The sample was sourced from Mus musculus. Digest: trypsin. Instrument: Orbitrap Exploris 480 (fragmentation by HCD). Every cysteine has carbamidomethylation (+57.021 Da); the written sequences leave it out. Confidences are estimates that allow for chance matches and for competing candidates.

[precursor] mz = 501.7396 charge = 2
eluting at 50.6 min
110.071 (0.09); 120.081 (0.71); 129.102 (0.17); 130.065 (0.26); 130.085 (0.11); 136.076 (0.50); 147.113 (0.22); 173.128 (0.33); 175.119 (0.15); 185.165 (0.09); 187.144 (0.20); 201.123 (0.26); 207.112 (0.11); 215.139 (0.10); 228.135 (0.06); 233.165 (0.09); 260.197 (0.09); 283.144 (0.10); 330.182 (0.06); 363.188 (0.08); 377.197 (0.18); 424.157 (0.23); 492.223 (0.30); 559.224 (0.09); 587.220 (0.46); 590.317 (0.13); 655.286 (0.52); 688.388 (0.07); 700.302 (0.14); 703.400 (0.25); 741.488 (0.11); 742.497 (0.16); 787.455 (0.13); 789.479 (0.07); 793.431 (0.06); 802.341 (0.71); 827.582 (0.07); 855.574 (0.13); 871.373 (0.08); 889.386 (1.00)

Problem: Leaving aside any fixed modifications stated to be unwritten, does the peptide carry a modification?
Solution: No modification to report.

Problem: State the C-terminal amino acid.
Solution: That is arginine (R).

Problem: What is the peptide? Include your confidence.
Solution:
#1 ISFYDMAR (0.99)

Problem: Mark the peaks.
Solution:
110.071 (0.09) [none]; 120.081 (0.71) [imm. F]; 129.102 (0.17) [none]; 130.065 (0.26) [none]; 130.085 (0.11) [none]; 136.076 (0.50) [imm. Y]; 147.113 (0.22) [none]; 173.128 (0.33) [a2]; 175.119 (0.15) [y1]; 185.165 (0.09) [none]; 187.144 (0.20) [none]; 201.123 (0.26) [b2]; 207.112 (0.11) [none]; 215.139 (0.10) [none]; 228.135 (0.06) [none]; 233.165 (0.09) [none]; 260.197 (0.09) [none]; 283.144 (0.10) [none]; 330.182 (0.06) [b3-H2O]; 363.188 (0.08) [none]; 377.197 (0.18) [y3]; 424.157 (0.23) [none]; 492.223 (0.30) [y4]; 559.224 (0.09) [none]; 587.220 (0.46) [none]; 590.317 (0.13) [none]; 655.286 (0.52) [y5]; 688.388 (0.07) [none]; 700.302 (0.14) [none]; 703.400 (0.25) [none]; 741.488 (0.11) [none]; 742.497 (0.16) [none]; 787.455 (0.13) [none]; 789.479 (0.07) [none]; 793.431 (0.06) [none]; 802.341 (0.71) [none]; 827.582 (0.07) [none]; 855.574 (0.13) [none]; 871.373 (0.08) [y7-H2O]; 889.386 (1.00) [y7]

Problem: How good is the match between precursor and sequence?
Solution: Theoretical m/z = 501.7393, thus error = +0.6 ppm.

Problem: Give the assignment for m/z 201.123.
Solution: Assignment for m/z 201.123: b2, i.e. the first 2 residues (IS), charge 1+.

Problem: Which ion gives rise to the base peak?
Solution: The ion y7 gives the peak at m/z 889.386; it corresponds to the last 7 residues (SFYDMAR), charge 1+.

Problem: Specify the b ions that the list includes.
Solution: b2.